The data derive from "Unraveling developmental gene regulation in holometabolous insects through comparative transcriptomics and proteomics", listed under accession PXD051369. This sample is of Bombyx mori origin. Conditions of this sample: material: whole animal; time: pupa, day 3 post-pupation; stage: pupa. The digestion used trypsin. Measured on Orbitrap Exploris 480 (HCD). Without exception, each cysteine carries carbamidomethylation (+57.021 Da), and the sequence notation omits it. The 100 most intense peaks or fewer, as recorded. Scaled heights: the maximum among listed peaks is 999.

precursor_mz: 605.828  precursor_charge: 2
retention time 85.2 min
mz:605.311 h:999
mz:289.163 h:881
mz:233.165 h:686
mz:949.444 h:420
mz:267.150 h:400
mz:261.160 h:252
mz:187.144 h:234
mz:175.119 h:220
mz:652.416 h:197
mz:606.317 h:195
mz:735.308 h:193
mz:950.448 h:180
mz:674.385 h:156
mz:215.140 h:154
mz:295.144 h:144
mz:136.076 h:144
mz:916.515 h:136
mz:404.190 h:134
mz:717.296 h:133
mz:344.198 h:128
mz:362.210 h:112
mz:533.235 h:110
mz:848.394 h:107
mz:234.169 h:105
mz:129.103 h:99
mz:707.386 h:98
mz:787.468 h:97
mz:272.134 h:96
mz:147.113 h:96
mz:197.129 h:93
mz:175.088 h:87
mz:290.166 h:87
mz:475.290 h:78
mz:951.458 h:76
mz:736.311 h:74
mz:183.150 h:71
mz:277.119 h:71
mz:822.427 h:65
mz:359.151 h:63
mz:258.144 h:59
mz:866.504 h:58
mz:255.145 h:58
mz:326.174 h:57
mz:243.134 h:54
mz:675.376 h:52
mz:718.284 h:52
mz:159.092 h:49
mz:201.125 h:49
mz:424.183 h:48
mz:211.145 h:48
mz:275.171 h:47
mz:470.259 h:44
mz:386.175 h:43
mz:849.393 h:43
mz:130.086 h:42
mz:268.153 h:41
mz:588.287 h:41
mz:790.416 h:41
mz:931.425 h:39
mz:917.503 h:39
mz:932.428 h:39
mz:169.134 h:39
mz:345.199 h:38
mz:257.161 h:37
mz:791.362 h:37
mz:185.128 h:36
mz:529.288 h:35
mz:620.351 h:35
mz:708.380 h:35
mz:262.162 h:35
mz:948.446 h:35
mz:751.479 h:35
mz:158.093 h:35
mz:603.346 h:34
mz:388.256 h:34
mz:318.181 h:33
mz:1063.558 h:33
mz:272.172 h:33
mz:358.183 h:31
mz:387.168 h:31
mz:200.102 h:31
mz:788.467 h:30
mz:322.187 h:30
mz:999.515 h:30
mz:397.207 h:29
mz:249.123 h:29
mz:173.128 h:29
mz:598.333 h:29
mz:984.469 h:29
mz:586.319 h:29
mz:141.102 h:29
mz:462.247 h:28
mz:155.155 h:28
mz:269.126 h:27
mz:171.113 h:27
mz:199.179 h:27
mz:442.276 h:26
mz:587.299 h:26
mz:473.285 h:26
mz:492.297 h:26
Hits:
#1 FFEIAQSLQK, probability 0.99
Matched intensity: 16%; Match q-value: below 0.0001; Observed mass: 1209.641 Da; Stretches of unproven order: none
Matched peaks: 129.10 y1-H2O | 130.09 y1-NH3 | 147.11 y1 | 257.16 y2-H2O | 258.14 y2-NH3 | 267.15 a2 | 268.15 a2 isotope | 275.17 y2 | 295.14 b2 | 388.26 y3 | 424.18 b3 | 475.29 y4 | 586.32 y5-NH3 | 603.35 y5 | 674.39 y6 | 787.47 y7 | 788.47 y7 isotope | 916.52 y8